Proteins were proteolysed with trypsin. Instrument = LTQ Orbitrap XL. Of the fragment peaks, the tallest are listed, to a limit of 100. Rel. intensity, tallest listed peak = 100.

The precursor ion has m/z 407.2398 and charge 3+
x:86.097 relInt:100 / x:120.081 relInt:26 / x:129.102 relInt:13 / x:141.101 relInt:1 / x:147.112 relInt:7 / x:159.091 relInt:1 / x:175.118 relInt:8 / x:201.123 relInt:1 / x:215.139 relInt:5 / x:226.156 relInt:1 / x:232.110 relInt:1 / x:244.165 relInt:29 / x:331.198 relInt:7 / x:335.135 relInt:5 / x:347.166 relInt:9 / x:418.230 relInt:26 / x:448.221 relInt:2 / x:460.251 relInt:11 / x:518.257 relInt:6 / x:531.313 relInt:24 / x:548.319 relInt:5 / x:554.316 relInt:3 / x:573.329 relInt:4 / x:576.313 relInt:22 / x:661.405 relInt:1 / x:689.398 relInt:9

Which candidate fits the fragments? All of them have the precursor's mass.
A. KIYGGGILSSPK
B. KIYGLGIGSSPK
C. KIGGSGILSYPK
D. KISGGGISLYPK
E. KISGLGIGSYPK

Best fit: A
Match counts for b and y ions: 7 for A, 4 for B, 2 for C, 2 for D and 2 for E.

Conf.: near certain
Explained peaks:
147.112 → y1 +K
244.165 → y2 +P
331.198 → y3 +S
418.230 → y4 +S
531.313 → y5 +L
576.313 → b6
689.398 → b7 +I
129.102 → y1-H2O
226.156 → y2-H2O
548.319 → a6
661.405 → a7
201.123 → int. LS
335.135 → int. YGGG
86.097 → Imm-L/I